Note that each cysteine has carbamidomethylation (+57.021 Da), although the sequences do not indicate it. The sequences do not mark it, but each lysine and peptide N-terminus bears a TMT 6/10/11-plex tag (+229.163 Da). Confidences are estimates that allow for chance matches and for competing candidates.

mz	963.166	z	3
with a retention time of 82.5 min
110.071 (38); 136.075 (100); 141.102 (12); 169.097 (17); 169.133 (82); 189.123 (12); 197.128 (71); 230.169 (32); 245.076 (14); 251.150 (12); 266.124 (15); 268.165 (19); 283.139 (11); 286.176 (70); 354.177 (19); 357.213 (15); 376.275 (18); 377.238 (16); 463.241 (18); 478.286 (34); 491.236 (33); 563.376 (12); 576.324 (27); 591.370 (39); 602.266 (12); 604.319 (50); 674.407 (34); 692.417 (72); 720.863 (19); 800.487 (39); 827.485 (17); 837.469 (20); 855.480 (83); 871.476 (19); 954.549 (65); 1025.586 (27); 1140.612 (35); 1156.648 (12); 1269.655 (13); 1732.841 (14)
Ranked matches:
- FTITYVADENGYQPQGAHLPVAPVA (prob. 99%)
PTMs: only the fixed ones
Calculated monoisotopic mass: 2886.4755 Da
Explained intensity: 87%
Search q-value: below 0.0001
From protein: Larval cuticle protein 65Ab1 (Lcp65Ab1, C0HL62)
Position in protein: 80-104
Order not shown by the fragments: N10-Q13, P14-V21, V24-A25
Peak assignments:
imm(H)	110.071
imm(Y)	136.075
int. AP-CO	141.102
int. AP	169.097
int. PV-CO	169.133
y2+	189.123
int. PV	197.128
cleaved tag	230.169
int. DE	245.076
int. HL	251.150
int. GAH	266.124
y3-H2O+	268.165
int. PQG	283.139
y3+	286.176
int. QPQ	354.177
y4+	357.213
b1+	377.238
b2+	478.286
int. PQGAH	491.236
a3+	563.376
b3+	591.370
int. PQGAHL	604.319
b4-H2O+	674.407
b4+	692.417
a5+	827.485
b5-H2O+	837.469
b5+	855.480
b6+	954.549
b7+	1025.586
b8+	1140.612
y12+	1156.648
b9+	1269.655

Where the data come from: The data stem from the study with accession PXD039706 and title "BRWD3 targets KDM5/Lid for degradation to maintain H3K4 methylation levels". Origin (species): Drosophila melanogaster. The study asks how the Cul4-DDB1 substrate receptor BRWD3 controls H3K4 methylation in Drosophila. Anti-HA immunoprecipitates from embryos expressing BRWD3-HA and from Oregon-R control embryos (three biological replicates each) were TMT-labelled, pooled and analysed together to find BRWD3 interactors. Recorded for this sample: material: embryos; time: 18-24 h after egg laying; extract: anti-HA immunoprecipitation; mixed conditions: BRWD3-HA IP and Oregon-R control IP, 3 replicates each. Protease for the digest: trypsin. Instrument and fragmentation method: Orbitrap Fusion, HCD.